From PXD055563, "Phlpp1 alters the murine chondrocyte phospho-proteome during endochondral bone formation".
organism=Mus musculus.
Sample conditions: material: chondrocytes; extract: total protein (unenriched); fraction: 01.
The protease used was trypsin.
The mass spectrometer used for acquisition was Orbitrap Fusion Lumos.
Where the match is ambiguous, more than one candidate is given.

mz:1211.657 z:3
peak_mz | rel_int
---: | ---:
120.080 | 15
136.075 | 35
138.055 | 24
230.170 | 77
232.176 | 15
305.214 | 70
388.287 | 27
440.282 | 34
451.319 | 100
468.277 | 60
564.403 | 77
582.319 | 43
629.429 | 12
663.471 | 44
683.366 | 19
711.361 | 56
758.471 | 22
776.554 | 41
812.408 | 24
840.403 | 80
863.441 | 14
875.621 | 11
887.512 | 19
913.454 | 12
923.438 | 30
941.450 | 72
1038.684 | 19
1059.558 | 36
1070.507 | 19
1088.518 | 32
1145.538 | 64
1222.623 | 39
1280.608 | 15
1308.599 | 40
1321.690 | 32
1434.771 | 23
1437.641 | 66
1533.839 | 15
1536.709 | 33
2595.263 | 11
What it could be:
  [TMTpro]-YNEETFGYEVPVK[TMTpro]EEGDYVLVLK[TMTpro]: very strong, 99%
PTMs: a TMTpro tag on the N-terminus, a TMTpro tag on K13 and a TMTpro tag on K23; Elemental formula: C150[13C]21H261N29[15N]6O50; Calculated monoisotopic mass: 3631.9483 Da; Matched intensity: 80%; Bond coverage: 16 of 22; Taxon: Mus musculus; Measured neutral mass: 3631.949 Da; Stretches of unproven order: P11-D17
Matched peaks:
| m/z | ion |
|---|---|
| 120.080 | imm. F |
| 136.075 | imm. Y |
| 305.214 | tag ion |
| 440.282 | a1 |
| 451.319 | y1 |
| 468.277 | b1 |
| 564.403 | y2 |
| 582.319 | b2 |
| 629.429 | int. PVK[TMTpro] |
| 663.471 | y3 |
| 683.366 | a3 |
| 711.361 | b3 |
| 758.471 | int. PVK[TMTpro]E |
| 776.554 | y4 |
| 812.408 | a4 |
| 840.403 | b4 |
| 875.621 | y5 |
| 887.512 | int. PVK[TMTpro]EE |
| 913.454 | a5 |
| 923.438 | b5-H2O |
| 941.450 | b5 |
| 1038.684 | y6 |
| 1070.507 | b6-H2O |
| 1088.518 | b6 |
| 1145.538 | b7 |
| 1280.608 | a8 |
| 1308.599 | b8 |
| 1437.641 | b9 |
| 1536.709 | b10 |
| 2595.263 | b17 |